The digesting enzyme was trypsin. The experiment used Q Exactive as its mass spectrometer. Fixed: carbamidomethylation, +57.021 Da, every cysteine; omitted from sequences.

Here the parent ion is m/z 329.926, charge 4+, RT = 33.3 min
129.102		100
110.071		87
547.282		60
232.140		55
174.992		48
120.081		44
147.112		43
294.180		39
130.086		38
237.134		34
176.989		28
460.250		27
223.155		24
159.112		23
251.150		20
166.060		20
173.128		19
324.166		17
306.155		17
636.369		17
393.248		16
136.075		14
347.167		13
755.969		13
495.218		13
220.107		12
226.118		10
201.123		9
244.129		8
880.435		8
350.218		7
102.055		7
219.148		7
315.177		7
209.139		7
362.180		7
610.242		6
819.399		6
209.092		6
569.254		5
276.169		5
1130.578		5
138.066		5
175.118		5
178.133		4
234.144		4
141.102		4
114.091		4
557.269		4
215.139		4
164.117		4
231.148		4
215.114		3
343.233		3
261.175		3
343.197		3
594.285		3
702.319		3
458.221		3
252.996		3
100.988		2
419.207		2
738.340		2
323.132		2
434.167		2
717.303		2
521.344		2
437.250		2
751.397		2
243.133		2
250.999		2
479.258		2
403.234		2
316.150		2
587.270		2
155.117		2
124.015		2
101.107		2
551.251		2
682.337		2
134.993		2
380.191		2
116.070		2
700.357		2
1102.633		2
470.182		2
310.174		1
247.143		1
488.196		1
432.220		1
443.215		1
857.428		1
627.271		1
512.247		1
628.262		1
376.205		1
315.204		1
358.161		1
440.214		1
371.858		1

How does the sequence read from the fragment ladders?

A neutral mass of 1315.675 Da follows from the precursor at m/z 329.926 with charge 4+.

The y ladder begins at 19.018 (water plus a proton) and is read from the C-terminus:
y1 147.112: +128.094 = K
y2 294.180: +147.068 = F
y3 393.248: +99.068 = V
y4 521.344: +128.096 = K
y5 636.369: +115.025 = D
y6 751.397: +115.028 = D
y7 880.435: +129.038 = E
y9 1130.578: +250.143 = a gap consistent with H + L/I
Delta (MH+ - last y): 186.10 = a gap consistent with S + V

With a proton (1.007) as the starting point, the b ladder from the N-terminus reads:
b 324.166: +323.159 = a stretch of undetermined residues
b 437.250: +113.084 = L/I

From b 324.166, y 1130.578 and the neutral mass: 137.05 = H

Partial sequence: [186.10]HLEDDKVFK. L stands for leucine or isoleucine, which have the same mass.

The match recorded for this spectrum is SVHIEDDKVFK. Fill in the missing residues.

186.10 = SV (calculated 186.100)
Total: 1315.677 Da calculated, 1315.675 Da from the precursor.

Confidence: 0.99
Annotation:
m/z 101.107: K immonium
m/z 102.055: E immonium
m/z 110.071: H immonium
m/z 120.081: F immonium
m/z 129.102: y1-H2O
m/z 130.086: y1-NH3
m/z 147.112: y1
m/z 159.112: a2
m/z 261.175: y4 2+
m/z 276.169: y2-H2O
m/z 294.180: y2
m/z 306.155: b3-H2O
m/z 310.174: y5-NH3 2+
m/z 324.166: b3
m/z 343.197: internal DKV
m/z 350.218: internal VHI
m/z 358.161: internal IED
m/z 362.180: internal HIE-H2O
m/z 376.205: y6 2+
m/z 380.191: internal HIE
m/z 393.248: y3
m/z 437.250: b4
m/z 458.221: internal DDKV
m/z 479.258: internal VHIE
m/z 488.196: internal EDDK
m/z 495.218: internal HIED
m/z 521.344: y4
m/z 636.369: y5
m/z 751.397: y6
m/z 880.435: y7
m/z 1130.578: y9